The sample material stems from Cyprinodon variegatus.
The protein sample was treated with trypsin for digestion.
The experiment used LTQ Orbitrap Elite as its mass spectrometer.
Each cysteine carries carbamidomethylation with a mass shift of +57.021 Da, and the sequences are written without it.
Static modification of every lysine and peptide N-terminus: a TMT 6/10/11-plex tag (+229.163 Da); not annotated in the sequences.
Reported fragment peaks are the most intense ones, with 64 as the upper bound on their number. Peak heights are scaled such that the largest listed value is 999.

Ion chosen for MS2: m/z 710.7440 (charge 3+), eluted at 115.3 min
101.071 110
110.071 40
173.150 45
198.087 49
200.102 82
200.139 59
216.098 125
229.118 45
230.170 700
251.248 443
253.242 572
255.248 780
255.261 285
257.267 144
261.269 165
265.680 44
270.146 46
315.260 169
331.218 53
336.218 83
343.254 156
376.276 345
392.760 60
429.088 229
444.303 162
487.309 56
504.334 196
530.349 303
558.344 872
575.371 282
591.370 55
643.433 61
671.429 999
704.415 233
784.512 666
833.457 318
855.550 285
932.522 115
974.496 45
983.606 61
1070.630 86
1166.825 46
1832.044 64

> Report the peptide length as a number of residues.
The peptide is 15 residues long.

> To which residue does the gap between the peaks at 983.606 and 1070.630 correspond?
Observed difference: 87.024. Matching residue: serine (S). Residue mass: 87.032.

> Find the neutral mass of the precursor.
The expression (m/z − 1.00728) × 3 evaluates to 2129.210 Da.

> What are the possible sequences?
TNILLAQSQVEEAQK
Estimated confidence: almost certain, 98%

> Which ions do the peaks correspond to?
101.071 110 immonium Q
110.071 40 ?
173.150 45 ?
198.087 49 int QS-H2O
200.102 82 int AQ
200.139 59 ?
216.098 125 int QS
229.118 45 int VE
230.170 700 cleaved tag
251.248 443 ?
253.242 572 ?
255.248 780 ?
255.261 285 ?
257.267 144 ?
261.269 165 ?
265.680 44 ?
270.146 46 ?
315.260 169 ?
331.218 53 b1
336.218 83 ?
343.254 156 ?
376.276 345 y1
392.760 60 ?
429.088 229 ?
444.303 162 ?
487.309 56 y2-NH3
504.334 196 y2
530.349 303 a3
558.344 872 b3
575.371 282 y3
591.370 55 ?
643.433 61 a4
671.429 999 b4
704.415 233 y4
784.512 666 b5
833.457 318 y5
855.550 285 b6
932.522 115 y6
974.496 45 ?
983.606 61 b7
1070.630 86 b8
1166.825 46 ?
1832.044 64 ?

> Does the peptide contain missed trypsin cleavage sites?
The peptide contains none.

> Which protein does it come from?
Direct IAP-binding protein with low pI (A0A3Q2CVS6), residues 210 to 224; it is shared, with other genes numbering 1.

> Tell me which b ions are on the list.
b1, b3, b4, b5, b6, b7 and b8.

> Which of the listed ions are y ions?
y1, y2, y3, y4, y5 and y6.